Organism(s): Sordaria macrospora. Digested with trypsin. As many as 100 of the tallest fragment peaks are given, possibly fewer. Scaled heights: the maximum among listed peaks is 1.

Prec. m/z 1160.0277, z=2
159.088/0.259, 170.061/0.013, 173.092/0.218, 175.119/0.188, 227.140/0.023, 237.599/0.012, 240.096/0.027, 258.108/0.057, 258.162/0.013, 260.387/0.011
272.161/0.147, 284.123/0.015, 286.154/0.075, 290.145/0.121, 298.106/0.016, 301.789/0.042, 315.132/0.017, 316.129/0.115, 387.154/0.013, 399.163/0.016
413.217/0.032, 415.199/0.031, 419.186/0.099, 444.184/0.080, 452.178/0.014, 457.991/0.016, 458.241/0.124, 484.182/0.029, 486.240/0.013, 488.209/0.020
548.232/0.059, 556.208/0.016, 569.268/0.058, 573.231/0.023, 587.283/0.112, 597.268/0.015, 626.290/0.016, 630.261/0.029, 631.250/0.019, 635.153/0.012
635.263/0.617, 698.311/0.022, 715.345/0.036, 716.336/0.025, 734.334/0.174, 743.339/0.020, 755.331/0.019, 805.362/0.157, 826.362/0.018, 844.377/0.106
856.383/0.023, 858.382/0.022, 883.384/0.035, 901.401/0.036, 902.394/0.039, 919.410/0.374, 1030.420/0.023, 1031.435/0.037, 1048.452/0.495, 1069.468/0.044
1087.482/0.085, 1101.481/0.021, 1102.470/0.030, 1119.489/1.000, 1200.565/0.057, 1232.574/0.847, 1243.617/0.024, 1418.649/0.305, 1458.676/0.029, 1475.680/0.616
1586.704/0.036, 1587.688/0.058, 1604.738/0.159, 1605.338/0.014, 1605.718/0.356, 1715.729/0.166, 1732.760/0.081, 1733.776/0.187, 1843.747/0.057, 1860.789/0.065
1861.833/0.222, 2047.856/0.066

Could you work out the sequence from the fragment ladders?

Precursor neutral mass is 2318.041 Da (m/z 1160.0277, charge state 2+).

y series, reading in from the C-terminus, initial value water plus a proton (19.018):
y1 175.119: +156.101 = R
y2 290.145: +115.026 = D
y3 419.186: +129.041 = E
y4 548.232: +129.046 = E
y5 635.263: +87.031 = S
y6 734.334: +99.071 = V
y7 805.362: +71.028 = A
y8 919.410: +114.048 = N
y9 1048.452: +129.042 = E
y10 1119.489: +71.037 = A
y11 1232.574: +113.085 = L/I
y12 1418.649: +186.075 = W
y13 1475.680: +57.031 = G
y14 1604.738: +129.058 = E
y16 1861.833: +257.095 = a gap, perhaps C(+57.02) + P, or E + Q
Between the last y ion and the whole peptide (MH+): 457.22 = a gap that this step does not resolve

b series, N-terminal end first, starting from the mass of a proton (1.007):
b2 173.092: +172.085 = a gap, perhaps A + T
b3 272.161: +99.069 = V
b4 458.241: +186.080 = W
b5 587.283: +129.042 = E
b6 715.345: +128.062 = Q
b7 844.377: +129.032 = E
b8 901.401: +57.024 = G
b9 1087.482: +186.081 = W
b10 1200.565: +113.083 = L/I

These singly charged ions give only part of the sequence: <172.085>VWEQEGWLAENAVSEEDR. Read L as L or I.

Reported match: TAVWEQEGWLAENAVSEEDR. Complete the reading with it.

- TA: calculated 172.085, observed 172.085
Peptide mass: 2318.045 Da (calculated).

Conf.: very high
Assignments: 173.092 b2+, 175.119 y1+, 240.096 internal-EQ-H2O, 258.108 internal-EQ, 272.161 b3+, 286.154 internal-VW, 290.145 y2+, 315.132 internal-QEG, 316.129 internal-WE, 415.199 internal-VWE, 419.186 y3+, 444.184 internal-WEQ, 458.241 b4+, 548.232 y4+, 569.268 b5-H2O+, 573.231 internal-WEQE, 587.283 b5+, 635.263 y5+, 698.311 b6-NH3+, 715.345 b6+, 734.334 y6+, 805.362 y7+, 826.362 b7-H2O+, 844.377 b7+, 858.382 y15-NH3++, 883.384 b8-H2O+, 901.401 b8+, 902.394 y8-NH3+, 919.410 y8+, 1031.435 y9-NH3+, 1048.452 y9+, 1069.468 b9-H2O+, 1087.482 b9+, 1101.481 y10-H2O+, 1102.470 y10-NH3+, 1119.489 y10+, 1200.565 b10+, 1232.574 y11+, 1418.649 y12+, 1475.680 y13+, 1586.704 y14-H2O+, 1587.688 y14-NH3+, 1604.738 y14+, 1715.729 y15-NH3+, 1732.760 y15+, 1861.833 y16+